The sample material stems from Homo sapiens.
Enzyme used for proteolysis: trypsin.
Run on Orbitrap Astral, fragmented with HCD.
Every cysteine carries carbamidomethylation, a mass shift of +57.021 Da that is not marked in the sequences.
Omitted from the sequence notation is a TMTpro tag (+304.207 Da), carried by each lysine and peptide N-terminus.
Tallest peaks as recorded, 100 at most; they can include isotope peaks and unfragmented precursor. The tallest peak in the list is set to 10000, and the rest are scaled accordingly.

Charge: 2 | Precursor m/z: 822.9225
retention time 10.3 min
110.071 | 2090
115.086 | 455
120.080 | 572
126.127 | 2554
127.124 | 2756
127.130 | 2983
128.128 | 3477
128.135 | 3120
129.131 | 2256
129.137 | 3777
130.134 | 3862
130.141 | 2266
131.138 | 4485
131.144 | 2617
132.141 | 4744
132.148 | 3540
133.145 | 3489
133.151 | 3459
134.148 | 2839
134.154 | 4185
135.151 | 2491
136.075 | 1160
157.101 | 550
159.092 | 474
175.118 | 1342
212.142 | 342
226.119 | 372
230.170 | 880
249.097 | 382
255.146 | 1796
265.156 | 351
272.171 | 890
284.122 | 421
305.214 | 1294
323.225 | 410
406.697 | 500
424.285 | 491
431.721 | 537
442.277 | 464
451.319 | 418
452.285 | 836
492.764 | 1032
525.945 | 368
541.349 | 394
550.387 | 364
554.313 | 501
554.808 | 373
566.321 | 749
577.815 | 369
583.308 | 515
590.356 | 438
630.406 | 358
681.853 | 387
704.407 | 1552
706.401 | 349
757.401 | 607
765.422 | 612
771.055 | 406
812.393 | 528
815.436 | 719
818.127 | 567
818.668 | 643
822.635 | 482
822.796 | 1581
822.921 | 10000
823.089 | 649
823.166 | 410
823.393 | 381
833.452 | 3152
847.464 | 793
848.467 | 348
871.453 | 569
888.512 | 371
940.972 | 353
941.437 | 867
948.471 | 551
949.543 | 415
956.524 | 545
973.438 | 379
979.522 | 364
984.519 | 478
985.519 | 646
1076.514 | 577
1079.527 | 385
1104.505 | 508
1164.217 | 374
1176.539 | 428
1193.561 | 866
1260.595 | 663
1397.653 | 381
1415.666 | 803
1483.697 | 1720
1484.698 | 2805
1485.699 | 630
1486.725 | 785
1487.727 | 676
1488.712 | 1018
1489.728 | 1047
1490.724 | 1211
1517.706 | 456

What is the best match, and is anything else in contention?
FNMDEYVGLPR
Confidence: 99%
Other possibilities: -

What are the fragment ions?
prec^2+ = 822.921; tag reporter = 132.141; tag reporter = 131.138; tag reporter = 134.154; tag reporter = 130.134; tag reporter = 129.137; tag reporter = 132.148; tag reporter = 133.145; tag reporter = 128.128; tag reporter = 133.151; y7 = 833.452; tag reporter = 128.135; tag reporter = 127.130; tag reporter = 134.148; tag reporter = 127.124; tag reporter = 131.144; tag reporter = 126.127; tag reporter = 135.151; tag reporter = 130.141; tag reporter = 129.131; y2-NH3 = 255.146; y6 = 704.407; y1 = 175.118; cleaved tag = 305.214; Imm-Y = 136.075; y2 = 272.171; b5 = 941.437; y10 = 1193.561; b1 = 452.285; b2 = 566.321; y7-H2O = 815.436; b8 = 1260.595; Imm-F = 120.080; y8 = 948.471; b4 = 812.393; b6 = 1104.505; a1 = 424.285; y4 = 442.277; y10-NH3 = 1176.539; y5 = 541.349; y9 = 1079.527

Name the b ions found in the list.
b1, b2, b4, b5, b6 and b8.

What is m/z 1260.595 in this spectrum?
m/z 1260.595 is due to b8, that is, the first 8 residues (FNMDEYVG), charge 1+.

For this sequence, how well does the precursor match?
Computed m/z 822.9224, giving +0.1 ppm error.